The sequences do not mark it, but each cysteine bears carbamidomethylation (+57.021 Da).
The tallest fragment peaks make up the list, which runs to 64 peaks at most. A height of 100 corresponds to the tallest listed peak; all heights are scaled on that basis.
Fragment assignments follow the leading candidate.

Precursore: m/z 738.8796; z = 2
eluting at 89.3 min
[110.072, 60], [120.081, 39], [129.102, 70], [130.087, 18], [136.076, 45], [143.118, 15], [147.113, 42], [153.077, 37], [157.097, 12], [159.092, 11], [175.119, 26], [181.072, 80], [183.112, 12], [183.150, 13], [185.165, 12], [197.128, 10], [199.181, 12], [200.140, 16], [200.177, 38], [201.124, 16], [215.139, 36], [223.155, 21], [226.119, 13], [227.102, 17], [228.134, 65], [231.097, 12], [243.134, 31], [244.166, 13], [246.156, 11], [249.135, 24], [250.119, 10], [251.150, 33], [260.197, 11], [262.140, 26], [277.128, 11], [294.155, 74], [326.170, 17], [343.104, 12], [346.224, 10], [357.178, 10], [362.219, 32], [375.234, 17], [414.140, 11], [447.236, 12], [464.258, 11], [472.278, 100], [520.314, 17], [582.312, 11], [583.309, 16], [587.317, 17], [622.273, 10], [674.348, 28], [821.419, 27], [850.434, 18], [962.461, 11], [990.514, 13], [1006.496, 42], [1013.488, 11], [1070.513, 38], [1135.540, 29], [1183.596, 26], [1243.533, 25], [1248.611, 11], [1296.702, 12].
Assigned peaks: 147.113 -> y(1) +K | 262.140 -> y(2) +D | 472.278 -> y(4) +PL | 850.434 -> y(7) +SYQ | 1013.488 -> y(8) +Y | 1070.513 -> y(9) +G | 1183.596 -> y(10) +L | 1296.702 -> y(11) +L | 181.072 -> b(1) +(carb)-H | 294.155 -> b(2) +L | 464.258 -> b(4) +LG | 129.102 -> y(1)-18 | 130.087 -> y(1)-17 | 583.309 -> y(5)-17 | 153.077 -> a(1) | 326.170 -> internal PLD | 110.072 -> immonium H | 136.076 -> immonium Y
Leading candidate: (carb)-HLLGYSYQPLDK, fairly confident, 90%
Modified residues: carbamylation on the N-terminus
Elemental formula: C68H101N17O20
Mass error: +2.5 ppm
Matched intensity: 44%
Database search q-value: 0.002
Precursor neutral mass: 1475.745 Da
Stretches of unproven order: S6-Q8, P9-L10

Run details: Sampled organism(s): Tenebrio molitor. The sample: material: ovary; time: 1 days post-eclosion. Digested with trypsin. Instrument and fragmentation method: Q Exactive HF, HCD.